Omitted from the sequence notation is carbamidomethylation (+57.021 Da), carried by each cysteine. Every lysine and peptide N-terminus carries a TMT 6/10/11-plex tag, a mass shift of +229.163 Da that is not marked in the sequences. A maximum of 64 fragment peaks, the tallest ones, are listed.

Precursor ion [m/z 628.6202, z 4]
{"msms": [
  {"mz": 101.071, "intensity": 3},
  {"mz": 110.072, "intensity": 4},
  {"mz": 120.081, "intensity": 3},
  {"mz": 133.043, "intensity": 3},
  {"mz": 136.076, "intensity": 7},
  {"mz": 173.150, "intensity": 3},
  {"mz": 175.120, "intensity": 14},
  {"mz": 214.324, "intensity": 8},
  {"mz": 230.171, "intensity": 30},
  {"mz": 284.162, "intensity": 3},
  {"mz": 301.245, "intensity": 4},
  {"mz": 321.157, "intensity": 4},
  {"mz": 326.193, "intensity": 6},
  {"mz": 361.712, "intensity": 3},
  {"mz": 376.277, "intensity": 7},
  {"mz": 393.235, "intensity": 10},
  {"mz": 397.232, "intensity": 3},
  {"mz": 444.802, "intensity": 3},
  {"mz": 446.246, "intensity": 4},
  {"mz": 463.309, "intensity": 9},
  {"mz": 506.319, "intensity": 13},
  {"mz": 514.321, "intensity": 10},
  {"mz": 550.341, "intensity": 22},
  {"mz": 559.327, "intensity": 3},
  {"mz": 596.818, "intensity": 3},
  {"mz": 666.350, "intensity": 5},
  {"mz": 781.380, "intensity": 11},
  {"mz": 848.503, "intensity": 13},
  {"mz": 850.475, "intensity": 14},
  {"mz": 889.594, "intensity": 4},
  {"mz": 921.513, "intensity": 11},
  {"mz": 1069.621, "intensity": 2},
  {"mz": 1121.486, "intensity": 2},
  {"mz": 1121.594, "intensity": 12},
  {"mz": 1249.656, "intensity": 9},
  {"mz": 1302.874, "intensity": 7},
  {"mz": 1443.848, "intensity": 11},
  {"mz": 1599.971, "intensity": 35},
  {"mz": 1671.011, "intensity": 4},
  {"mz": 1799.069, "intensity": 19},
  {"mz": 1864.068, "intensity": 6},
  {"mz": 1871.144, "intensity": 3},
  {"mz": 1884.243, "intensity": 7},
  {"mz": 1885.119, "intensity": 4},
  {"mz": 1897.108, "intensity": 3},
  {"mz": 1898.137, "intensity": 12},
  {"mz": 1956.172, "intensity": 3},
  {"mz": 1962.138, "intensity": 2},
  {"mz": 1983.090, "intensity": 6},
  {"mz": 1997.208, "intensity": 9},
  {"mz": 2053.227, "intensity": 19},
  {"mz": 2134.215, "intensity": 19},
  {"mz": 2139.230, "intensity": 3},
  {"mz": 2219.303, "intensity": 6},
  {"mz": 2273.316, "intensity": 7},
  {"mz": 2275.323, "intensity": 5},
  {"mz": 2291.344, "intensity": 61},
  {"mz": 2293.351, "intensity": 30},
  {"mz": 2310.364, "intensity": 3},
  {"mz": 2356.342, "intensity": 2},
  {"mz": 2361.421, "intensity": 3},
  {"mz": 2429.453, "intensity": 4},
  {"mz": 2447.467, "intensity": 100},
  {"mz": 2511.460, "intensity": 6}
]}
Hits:
- SELKM(ox)KQDAQVVLYR (90%)
Calculated monoisotopic mass: 2510.4499 Da | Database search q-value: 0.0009 | Order not shown by the fragments: S1-E2, K4-D8, A9-V11, V12-Y14
Identified fragments: imm. Q (101.071); imm. Y (136.076); y1 (175.120); cleaved tag (230.171); y2-NH3 (321.157); b2 (446.246); y4 (550.341); b3 (559.327); y7 (848.503); b8-CH4SO (1599.971); b9-CH4SO (1671.011); b10-CH4SO (1799.069); b11-CH4SO (1898.137); b11 (1962.138); b12-CH4SO (1997.208); prec (2511.460)

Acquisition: The origin of the sample is Homo sapiens. The sample: strain: iPSC line with NKX2-1 GFP and SFTPC tdTomato reporters; material: iPSC-derived alveolar epithelial type 2 cells; genotype: doxycycline-inducible KRAS G12D in AAVS1; extract: whole proteome; tmt mix: doxycycline vs vehicle. Protease used: trypsin. MS/MS acquired on Q Exactive HF-X. The software merged each recognised isotope cluster into one peak at charge 1.